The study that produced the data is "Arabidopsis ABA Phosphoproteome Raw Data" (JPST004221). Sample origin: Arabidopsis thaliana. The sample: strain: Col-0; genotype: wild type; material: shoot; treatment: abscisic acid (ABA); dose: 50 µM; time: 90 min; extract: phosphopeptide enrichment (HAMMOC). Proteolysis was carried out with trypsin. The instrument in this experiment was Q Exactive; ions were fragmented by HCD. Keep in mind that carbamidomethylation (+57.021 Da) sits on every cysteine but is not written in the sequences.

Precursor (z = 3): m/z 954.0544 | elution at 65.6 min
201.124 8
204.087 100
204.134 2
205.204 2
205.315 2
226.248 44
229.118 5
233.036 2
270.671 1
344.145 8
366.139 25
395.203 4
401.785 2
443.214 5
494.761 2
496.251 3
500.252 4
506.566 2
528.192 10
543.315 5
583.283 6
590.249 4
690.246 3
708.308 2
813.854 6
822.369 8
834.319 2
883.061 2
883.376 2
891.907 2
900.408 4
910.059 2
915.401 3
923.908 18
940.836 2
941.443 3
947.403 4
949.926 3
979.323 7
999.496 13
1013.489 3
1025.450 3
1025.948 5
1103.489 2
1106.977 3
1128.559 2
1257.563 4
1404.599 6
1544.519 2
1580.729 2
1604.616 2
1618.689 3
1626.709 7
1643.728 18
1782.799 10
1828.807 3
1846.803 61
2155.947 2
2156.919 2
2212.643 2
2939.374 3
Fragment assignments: {"oxonium HexNAc": 204.087, "Y1": 1846.803, "oxonium HexHexNAc": 366.139, "Y0": 1643.728, "Y1^2+": 923.908, "oxonium Hex2HexNAc": 528.192, "Y0^2+": 822.369, "a2": 201.124, "b3": 344.145, "y5": 583.283, "b4": 443.214, "b2": 229.118, "Y2^2+ 13C": 1025.948, "b8": 947.403, "y3": 395.203, "b5": 590.249, "y4": 496.251, "Y2^2+": 1025.450, "b7": 834.319, "y12^2+": 708.308}
Peptide: DIDVM[Oxidation]DELN[Glycan:HexNAc2Hex5]STGYR (confidence 0.90)
Molecular formula: C113H182N20O63S | Precursor mass error: +1.4 ppm | Intensity explained: 63% | Cleavages seen: 9 of 13 | Precursor neutral mass: 2859.141 Da | Stretches of unproven order: D1-I2, D6-E7, G12-R14